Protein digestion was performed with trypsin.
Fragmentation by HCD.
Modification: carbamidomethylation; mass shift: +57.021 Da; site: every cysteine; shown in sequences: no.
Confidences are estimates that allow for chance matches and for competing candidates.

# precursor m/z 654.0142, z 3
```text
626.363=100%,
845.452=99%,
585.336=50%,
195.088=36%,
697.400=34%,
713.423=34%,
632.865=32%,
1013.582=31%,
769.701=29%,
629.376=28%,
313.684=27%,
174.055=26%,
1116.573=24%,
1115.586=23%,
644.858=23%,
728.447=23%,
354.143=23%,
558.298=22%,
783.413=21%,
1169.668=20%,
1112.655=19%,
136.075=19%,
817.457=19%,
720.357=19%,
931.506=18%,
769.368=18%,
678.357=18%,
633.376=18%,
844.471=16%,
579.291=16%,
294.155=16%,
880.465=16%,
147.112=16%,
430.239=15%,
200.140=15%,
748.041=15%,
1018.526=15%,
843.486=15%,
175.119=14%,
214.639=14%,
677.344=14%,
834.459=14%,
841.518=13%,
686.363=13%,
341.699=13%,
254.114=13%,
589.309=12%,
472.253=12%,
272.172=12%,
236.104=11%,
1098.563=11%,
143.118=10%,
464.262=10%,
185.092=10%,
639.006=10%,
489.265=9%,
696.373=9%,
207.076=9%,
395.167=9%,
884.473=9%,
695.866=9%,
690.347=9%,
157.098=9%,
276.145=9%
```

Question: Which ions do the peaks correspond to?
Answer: {"175.119": "y1", "272.172": "y2", "430.239": "y4", "626.363": "y6", "313.684": "y6++", "697.400": "y7", "844.471": "y8", "931.506": "y9", "1018.526": "y10", "1115.586": "y11", "558.298": "y11++", "472.253": "b4", "585.336": "b5", "341.699": "b6++", "845.452": "b7", "1116.573": "b10", "1098.563": "b10-H2O", "817.457": "a7", "157.098": "int. PS-CO", "185.092": "int. PS", "136.075": "imm Y"}

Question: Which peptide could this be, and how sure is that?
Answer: RSLDLPYPSSFAPVSAPR
How sure: 99%